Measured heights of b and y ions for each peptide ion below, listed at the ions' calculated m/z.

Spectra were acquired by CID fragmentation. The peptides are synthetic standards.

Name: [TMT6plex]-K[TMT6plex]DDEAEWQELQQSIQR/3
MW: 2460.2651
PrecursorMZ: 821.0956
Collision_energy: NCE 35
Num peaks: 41
294.218 1 b(1)++
303.178 8 y(2)
316.180 2 y(5)++
351.731 24 b(2)++
409.245 60 b(3)++
416.262 4 y(3)
473.766 18 b(4)++
503.294 22 y(4)
509.284 12 b(5)++
565.302 3 y(9)++
573.806 88 b(6)++
587.428 3 b(1)
631.352 27 y(5)
658.341 4 y(10)++
666.845 35 b(7)++
702.455 8 b(2)
722.863 2 y(11)++
730.875 91 b(8)++
759.411 40 y(6)
795.396 100 b(9)++
851.938 43 b(10)++
872.495 46 y(7)
915.967 37 b(11)++
946.525 5 b(4)
979.997 25 b(12)++
1001.537 48 y(8)
1017.562 9 b(5)
1023.513 11 b(13)++
1080.055 6 b(14)++
1129.596 28 y(9)
1144.084 31 b(15)++
1146.604 27 b(6)
1315.675 17 y(10)
1332.684 8 b(7)
1444.718 4 y(11)
1460.742 3 b(8)
1515.755 5 y(12)
1589.785 2 b(9)
1644.798 10 y(13)
1702.869 2 b(10)
1759.825 4 y(14)